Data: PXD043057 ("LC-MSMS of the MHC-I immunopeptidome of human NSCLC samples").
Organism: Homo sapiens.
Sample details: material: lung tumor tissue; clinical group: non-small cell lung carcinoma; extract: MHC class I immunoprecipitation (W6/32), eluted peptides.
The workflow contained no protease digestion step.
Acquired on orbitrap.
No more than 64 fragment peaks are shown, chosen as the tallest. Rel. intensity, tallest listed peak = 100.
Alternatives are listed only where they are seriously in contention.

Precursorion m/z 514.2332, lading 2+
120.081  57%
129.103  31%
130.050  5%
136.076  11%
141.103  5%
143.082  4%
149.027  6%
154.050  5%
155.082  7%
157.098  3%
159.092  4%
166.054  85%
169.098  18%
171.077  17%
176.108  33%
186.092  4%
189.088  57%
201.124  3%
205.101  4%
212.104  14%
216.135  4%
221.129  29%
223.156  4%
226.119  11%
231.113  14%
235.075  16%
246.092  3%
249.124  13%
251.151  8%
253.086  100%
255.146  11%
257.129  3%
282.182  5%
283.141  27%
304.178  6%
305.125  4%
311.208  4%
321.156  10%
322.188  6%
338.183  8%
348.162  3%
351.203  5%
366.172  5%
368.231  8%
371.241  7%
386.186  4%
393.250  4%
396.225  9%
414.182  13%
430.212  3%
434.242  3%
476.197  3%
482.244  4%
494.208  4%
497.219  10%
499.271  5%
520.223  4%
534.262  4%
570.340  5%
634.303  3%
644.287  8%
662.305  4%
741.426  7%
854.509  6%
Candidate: FTMGGPAISM(+15.99) (0.99)
PTMs: oxidation on M10
Organism: Homo sapiens
Precursor neutral mass: 1026.452 Da
Annotated peaks:
120.081	imm F
141.103	PA-CO internal
155.082	GP internal
166.054	y1
169.098	PA internal
189.088	y2-CH4SO
201.124	IS internal
212.104	GGP internal
221.129	a2
226.119	GPA internal
231.113	b2-H2O
235.075	y2-H2O
246.092	MGG internal
249.124	b2
253.086	y2
282.182	PAI internal
283.141	GGPA internal
348.162	y3-H2O
366.172	y3
476.197	b5-H2O
494.208	b5
534.262	y5
634.303	a7
644.287	b7-H2O
662.305	b7